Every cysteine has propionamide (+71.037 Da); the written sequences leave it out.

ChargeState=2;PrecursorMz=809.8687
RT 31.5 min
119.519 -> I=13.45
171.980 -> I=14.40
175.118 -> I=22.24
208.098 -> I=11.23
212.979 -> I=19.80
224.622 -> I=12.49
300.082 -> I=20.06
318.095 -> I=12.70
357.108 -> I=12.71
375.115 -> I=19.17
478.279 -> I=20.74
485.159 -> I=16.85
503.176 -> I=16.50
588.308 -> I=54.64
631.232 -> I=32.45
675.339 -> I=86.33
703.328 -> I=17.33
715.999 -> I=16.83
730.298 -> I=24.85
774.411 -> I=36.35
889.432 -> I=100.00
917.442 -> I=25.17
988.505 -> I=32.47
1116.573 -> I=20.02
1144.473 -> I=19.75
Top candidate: (fo)-DSSGQQVDVSPTSQR
Match confidence: highly likely
PTMs: formylation on the N-terminus; Molecular formula: C63H103N21O29; Explained intensity: 75%; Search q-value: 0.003; Organism: Bos taurus; Residues whose order the peaks leave open: D1-S3, P11-Q14
Matched peaks:
ion	m/z
y1	175.118
b3-H2O	300.082
b3	318.095
b4-H2O	357.108
b4	375.115
b5-H2O	485.159
b5	503.176
y5	588.308
b6	631.232
y6	675.339
b7	730.298
y7	774.411
y8	889.432
y9	988.505
y10	1116.573

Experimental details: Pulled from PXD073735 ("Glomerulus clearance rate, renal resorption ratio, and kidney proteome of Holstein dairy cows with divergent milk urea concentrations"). Sample origin: Bos taurus. Experimental condition: strain: German Holstein; material: kidney cortex and medulla; medium: total mixed ration, 15% crude protein. The proteins were cleaved with trypsin. Acquisition was done on Q Exactive HF.